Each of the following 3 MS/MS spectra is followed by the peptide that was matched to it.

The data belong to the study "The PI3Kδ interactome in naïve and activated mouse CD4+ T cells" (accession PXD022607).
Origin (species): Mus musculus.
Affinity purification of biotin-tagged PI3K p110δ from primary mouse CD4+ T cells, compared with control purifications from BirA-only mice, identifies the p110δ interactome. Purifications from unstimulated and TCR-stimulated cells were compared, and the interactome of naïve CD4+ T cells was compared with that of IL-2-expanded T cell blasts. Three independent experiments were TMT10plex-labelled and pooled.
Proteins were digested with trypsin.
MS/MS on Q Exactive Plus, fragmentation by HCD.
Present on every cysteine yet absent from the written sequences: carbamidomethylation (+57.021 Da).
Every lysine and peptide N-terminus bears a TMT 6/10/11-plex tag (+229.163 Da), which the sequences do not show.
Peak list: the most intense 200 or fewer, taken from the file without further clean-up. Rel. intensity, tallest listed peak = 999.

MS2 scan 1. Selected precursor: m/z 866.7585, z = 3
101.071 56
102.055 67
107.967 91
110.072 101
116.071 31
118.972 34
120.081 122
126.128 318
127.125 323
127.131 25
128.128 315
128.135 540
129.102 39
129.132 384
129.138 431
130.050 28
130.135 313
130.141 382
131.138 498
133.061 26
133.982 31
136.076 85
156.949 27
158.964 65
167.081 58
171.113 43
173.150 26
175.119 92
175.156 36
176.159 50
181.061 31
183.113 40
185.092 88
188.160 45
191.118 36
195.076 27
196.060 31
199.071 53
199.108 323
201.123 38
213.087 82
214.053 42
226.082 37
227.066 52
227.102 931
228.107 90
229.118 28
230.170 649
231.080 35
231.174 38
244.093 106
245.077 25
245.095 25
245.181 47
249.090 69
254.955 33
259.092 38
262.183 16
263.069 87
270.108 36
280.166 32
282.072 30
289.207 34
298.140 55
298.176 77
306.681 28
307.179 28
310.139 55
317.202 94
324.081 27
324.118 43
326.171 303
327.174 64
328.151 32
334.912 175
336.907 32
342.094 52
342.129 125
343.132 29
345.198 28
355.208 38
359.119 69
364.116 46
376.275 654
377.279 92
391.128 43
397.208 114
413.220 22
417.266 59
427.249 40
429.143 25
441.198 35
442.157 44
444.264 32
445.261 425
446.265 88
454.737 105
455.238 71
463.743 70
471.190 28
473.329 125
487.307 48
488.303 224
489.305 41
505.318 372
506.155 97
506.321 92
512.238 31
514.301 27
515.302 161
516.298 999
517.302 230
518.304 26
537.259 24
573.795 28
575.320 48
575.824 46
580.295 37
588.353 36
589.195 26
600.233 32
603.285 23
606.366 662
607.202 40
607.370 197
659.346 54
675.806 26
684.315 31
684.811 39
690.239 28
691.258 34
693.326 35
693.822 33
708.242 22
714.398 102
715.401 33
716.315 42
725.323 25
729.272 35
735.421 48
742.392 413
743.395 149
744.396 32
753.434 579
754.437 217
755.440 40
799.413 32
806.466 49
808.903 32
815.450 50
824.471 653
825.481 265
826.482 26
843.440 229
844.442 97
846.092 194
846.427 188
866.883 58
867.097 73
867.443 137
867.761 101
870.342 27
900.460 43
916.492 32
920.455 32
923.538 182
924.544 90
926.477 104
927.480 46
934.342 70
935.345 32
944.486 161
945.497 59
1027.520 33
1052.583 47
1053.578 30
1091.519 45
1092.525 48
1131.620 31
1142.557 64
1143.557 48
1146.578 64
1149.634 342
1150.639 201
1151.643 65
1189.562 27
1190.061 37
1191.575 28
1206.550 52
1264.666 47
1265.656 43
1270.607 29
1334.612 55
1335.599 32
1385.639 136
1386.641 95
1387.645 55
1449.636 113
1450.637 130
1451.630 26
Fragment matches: 376.28 (y1); 505.32 (y2); 606.37 (y3); 753.43 (y4); 824.47 (y5); 923.54 (y6); 1052.58 (y7); 1149.63 (y8); 575.32 (y8^2); 1264.67 (y9); 317.20 (b1); 445.26 (b2); 516.30 (b3); 742.39 (b5); 843.44 (b6); 944.49 (b7); 1091.52 (b8); 1206.55 (b9); 1334.61 (b10); 1449.64 (b11); 487.31 (y2-H2O); 588.35 (y3-H2O); 735.42 (y4-H2O); 806.47 (y5-H2O); 1131.62 (y8-H2O); 427.25 (b2-H2O); 926.48 (b7-H2O); 1027.52 (b8-CH4SO); 1142.56 (b9-CH4SO); 1270.61 (b10-CH4SO); 1385.64 (b11-CH4SO); 289.21 (a1); 417.27 (a2); 488.30 (a3); 714.40 (a5); 815.45 (a6); 916.49 (a7); 171.11 (int VA); 185.09 (int DP-CO); 199.11 (int PE-CO); 201.12 (int EV-CO); 213.09 (int DP); 227.10 (int PE); 229.12 (int EV); 231.08 (int TM[+15.9949]-H2O); 244.09 (int DQ); 249.09 (int TM[+15.9949]); 263.07 (int M[+15.9949]D); 298.14 (int APE); 310.14 (int PET-H2O); 324.12 (int DPE-H2O); 326.17 (int PEV); 328.15 (int PET); 342.13 (int DPE); 359.12 (int DQD); 364.12 (int TM[+15.9949]D); 391.13 (int M[+15.9949]DQ); 397.21 (int PEVA); 441.20 (int DPEV); 506.16 (int M[+15.9949]DQD); 691.26 (int PETTM[+15.9949]D); 101.07 (immonium Q); 102.06 (immonium E); 120.08 (immonium F); 230.17 (tag ion); 126.13 (reporter); 127.13 (reporter); 127.13 (reporter); 128.13 (reporter); 128.14 (reporter); 129.13 (reporter); 129.14 (reporter); 130.14 (reporter); 130.14 (reporter); 131.14 (reporter); 228.11 (int PE+i); 231.17 (tag ion+i); 245.10 (int DQ+i); 327.17 (int PEV+i); 343.13 (int DPE+i); 377.28 (y1+i); 446.27 (b2+i); 489.31 (a3+i); 506.32 (y2+i); 517.30 (b3+i); 518.30 (b3+2i); 575.82 (y8^2+i); 607.37 (y3+i); 715.40 (a5+i); 743.40 (b5+i); 744.40 (b5+2i); 754.44 (y4+i); 755.44 (y4+2i); 825.48 (y5+i); 826.48 (y5+2i); 844.44 (b6+i); 924.54 (y6+i); 927.48 (b7-H2O+i); 945.50 (b7+i); 1053.58 (y7+i); 1092.53 (b8+i); 1143.56 (b9-CH4SO+i); 1150.64 (y8+i); 1151.64 (y8+2i); 1386.64 (b11-CH4SO+i); 1387.65 (b11-CH4SO+2i); 1450.64 (b11+i); 1451.63 (b11+2i)
Peptide: SQAPETTM[+15.9949]DQDPEVAFTEK
Confidence in the match: 99%
Explained intensity: 79%
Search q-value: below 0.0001
Protein match: RRP12-like protein (Rrp12, Q6P5B0)
Organism: Mus musculus
Neutral mass: 2597.254 Da

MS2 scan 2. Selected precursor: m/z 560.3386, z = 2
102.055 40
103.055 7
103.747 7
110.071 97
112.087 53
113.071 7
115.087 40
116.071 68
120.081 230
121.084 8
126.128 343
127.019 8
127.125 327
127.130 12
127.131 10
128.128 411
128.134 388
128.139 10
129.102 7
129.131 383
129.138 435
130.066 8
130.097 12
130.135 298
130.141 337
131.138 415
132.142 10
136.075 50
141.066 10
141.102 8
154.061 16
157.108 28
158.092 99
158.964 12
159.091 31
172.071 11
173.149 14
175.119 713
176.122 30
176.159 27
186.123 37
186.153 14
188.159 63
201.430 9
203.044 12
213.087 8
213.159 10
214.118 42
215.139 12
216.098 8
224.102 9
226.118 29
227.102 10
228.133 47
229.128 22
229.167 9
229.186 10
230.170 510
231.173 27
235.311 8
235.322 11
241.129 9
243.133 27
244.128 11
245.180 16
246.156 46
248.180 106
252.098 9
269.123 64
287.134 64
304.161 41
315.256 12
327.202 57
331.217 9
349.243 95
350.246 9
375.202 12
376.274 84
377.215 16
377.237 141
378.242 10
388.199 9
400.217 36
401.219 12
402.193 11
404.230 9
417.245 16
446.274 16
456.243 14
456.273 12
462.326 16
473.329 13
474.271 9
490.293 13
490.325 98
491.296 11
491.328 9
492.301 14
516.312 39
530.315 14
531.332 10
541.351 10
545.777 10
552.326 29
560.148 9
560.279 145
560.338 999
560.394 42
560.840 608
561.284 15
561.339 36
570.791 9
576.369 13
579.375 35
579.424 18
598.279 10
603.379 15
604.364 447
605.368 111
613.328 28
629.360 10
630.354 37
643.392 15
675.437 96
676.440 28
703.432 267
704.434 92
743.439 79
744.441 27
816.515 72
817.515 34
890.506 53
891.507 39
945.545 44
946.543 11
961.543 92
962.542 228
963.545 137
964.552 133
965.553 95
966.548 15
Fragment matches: 175.12 (y1); 304.16 (y2); 417.25 (y3); 516.31 (y4); 630.35 (y5); 743.44 (y6); 377.24 (b1); 490.33 (b2); 604.36 (b3); 703.43 (b4); 816.52 (b5); 157.11 (y1-H2O); 158.09 (y1-NH3); 287.13 (y2-NH3); 400.22 (y3-NH3); 613.33 (y5-NH3); 349.24 (a1); 462.33 (a2); 576.37 (a3); 675.44 (a4); 560.34 (p^2); 186.12 (int NV-CO); 213.16 (int VI); 214.12 (int NV); 215.14 (int IE-CO); 228.13 (int LN); 243.13 (int IE); 327.20 (int LNV); 456.24 (int NVIE); 102.06 (immonium E); 112.09 (immonium R-NH3); 120.08 (immonium F); 230.17 (tag ion); 126.13 (reporter); 127.13 (reporter); 127.13 (reporter); 127.13 (reporter); 128.13 (reporter); 128.13 (reporter); 128.14 (reporter); 129.13 (reporter); 129.14 (reporter); 130.14 (reporter); 130.14 (reporter); 131.14 (reporter); 121.08 (immonium F+i); 132.14 (reporter+i); 176.12 (y1+i); 231.17 (tag ion+i); 350.25 (a1+i); 378.24 (b1+i); 401.22 (y3-NH3+i); 491.33 (b2+i); 560.84 (p^2+i); 561.34 (p^2+2i); 605.37 (b3+i); 676.44 (a4+i); 704.43 (b4+i); 744.44 (y6+i); 817.52 (b5+i)
Peptide: FLNVIER
Confidence in the match: 99%
Explained intensity: 79%
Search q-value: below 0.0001
Protein match: Lysine-specific demethylase 4B (Kdm4b, Q91VY5)
Organism: Mus musculus
Neutral mass: 1118.663 Da

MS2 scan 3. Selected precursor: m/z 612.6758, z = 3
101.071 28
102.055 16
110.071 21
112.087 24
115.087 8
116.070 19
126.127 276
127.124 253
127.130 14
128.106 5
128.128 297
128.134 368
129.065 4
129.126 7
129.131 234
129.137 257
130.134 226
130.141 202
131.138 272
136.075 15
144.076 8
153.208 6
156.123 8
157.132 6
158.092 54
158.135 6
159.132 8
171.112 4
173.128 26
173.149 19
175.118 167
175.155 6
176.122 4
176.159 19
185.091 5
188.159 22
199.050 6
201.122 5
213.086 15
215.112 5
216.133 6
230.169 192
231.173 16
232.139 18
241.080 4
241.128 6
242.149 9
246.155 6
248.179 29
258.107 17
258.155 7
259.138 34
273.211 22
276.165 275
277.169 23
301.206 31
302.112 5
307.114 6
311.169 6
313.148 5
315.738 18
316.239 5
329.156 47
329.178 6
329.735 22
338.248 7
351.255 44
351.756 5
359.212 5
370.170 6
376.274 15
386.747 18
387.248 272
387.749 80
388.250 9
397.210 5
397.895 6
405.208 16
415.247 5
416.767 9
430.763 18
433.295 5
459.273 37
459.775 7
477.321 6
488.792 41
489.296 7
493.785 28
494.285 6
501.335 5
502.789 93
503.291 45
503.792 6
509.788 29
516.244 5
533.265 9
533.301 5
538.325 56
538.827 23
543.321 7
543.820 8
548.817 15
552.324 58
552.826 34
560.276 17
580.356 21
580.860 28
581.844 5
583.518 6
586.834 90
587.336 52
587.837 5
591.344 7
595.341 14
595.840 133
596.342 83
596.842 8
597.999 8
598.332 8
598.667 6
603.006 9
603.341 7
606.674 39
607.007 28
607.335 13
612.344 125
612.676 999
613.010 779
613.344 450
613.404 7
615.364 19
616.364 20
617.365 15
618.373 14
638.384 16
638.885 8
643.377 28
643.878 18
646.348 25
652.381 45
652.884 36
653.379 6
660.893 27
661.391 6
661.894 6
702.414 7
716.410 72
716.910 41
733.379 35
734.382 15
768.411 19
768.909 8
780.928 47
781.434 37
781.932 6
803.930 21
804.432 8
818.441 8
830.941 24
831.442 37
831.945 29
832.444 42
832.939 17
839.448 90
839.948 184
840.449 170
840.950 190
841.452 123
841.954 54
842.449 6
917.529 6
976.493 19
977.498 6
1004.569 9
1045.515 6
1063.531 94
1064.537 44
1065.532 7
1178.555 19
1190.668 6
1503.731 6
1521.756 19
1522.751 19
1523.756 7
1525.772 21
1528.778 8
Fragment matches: 175.12 (y1); 276.17 (y2); 405.21 (y3); 533.27 (y4); 646.35 (y5); 733.38 (y6); 832.44 (y7); 976.49 (y9); 1063.53 (y10); 1178.56 (y11); 768.41 (y12^2); 301.21 (b1); 329.74 (b2^2); 387.25 (b3^2); 430.76 (b4^2); 459.27 (b5^2); 1004.57 (b6); 502.79 (b6^2); 552.32 (b7^2); 1190.67 (b8); 595.84 (b8^2); 652.38 (b9^2); 716.41 (b10^2); 780.93 (b11^2); 158.09 (y1-NH3); 258.16 (y2-H2O); 259.14 (y2-NH3); 1045.52 (y10-H2O); 493.79 (b6-H2O^2); 543.32 (b7-H2O^2); 586.83 (b8-H2O^2); 643.38 (b9-H2O^2); 273.21 (a1); 606.67 (p-H2O^3); 612.68 (p^3); 173.13 (int SL-CO); 201.12 (int SL); 242.15 (int LQ); 258.11 (int QE); 311.17 (int SLQ-H2O); 329.18 (int SLQ); 101.07 (immonium Q); 102.06 (immonium E); 112.09 (immonium R-NH3); 230.17 (tag ion); 126.13 (reporter); 127.12 (reporter); 127.13 (reporter); 128.13 (reporter); 128.13 (reporter); 129.13 (reporter); 129.13 (reporter); 129.14 (reporter); 130.13 (reporter); 130.14 (reporter); 131.14 (reporter); 176.12 (y1+i); 231.17 (tag ion+i); 277.17 (y2+i); 387.75 (b3^2+i); 388.25 (b3^2+2i); 459.78 (b5^2+i); 494.29 (b6-H2O^2+i); 503.29 (b6^2+i); 503.79 (b6^2+2i); 543.82 (b7-H2O^2+i); 552.83 (b7^2+i); 587.34 (b8-H2O^2+i); 587.84 (b8-H2O^2+2i); 596.34 (b8^2+i); 596.84 (b8^2+2i); 607.01 (p-H2O^3+i); 607.34 (p-H2O^3+2i); 613.01 (p^3+i); 613.34 (p^3+2i); 643.88 (b9-H2O^2+i); 652.88 (b9^2+i); 716.91 (b10^2+i); 734.38 (y6+i); 768.91 (y12^2+i); 781.43 (b11^2+i); 781.93 (b11^2+2i); 977.50 (y9+i); 1064.54 (y10+i); 1065.53 (y10+2i)
Peptide: AKDSGSVSLQETR
Confidence in the match: 99%
Explained intensity: 78%
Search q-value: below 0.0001
Protein match: STE20-like serine/threonine-protein kinase (Slk, O54988)
Organism: Mus musculus
Neutral mass: 1835.006 Da